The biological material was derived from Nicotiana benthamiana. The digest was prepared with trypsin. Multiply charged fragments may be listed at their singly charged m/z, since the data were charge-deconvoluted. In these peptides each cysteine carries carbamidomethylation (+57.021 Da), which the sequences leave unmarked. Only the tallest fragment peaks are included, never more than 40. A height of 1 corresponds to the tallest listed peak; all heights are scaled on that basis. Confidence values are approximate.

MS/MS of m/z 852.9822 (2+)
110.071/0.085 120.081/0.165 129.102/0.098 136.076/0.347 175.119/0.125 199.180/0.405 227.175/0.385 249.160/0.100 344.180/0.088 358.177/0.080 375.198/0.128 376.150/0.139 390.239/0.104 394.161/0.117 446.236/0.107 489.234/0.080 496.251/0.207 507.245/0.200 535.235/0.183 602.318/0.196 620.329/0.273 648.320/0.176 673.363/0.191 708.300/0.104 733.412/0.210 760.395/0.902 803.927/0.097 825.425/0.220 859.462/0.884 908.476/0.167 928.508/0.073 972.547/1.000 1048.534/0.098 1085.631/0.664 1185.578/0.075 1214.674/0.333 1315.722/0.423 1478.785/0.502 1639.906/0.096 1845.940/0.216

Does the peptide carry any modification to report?
No reportable modification.

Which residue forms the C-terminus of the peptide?
R (arginine).

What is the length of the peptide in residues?
Its length is 15 residues.

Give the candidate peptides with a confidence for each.
IIYTEILVSNIAAER
Est. probability: 99%

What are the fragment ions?
972.547 -> y9 | 760.395 -> y7 | 859.462 -> y8 | 1085.631 -> y10 | 1478.785 -> y13 | 1315.722 -> y12 | 199.180 -> a2 | 227.175 -> b2 | 136.076 -> immonium Y | 1214.674 -> y11 | 620.329 -> b5 | 733.412 -> b6 | 507.245 -> int IYTE | 602.318 -> b5-H2O | 673.363 -> y6 | 376.150 -> int YTE-H2O | 375.198 -> y3 | 175.119 -> y1 | 394.161 -> int YTE | 446.236 -> y4 | 390.239 -> b3 | 344.180 -> int TEI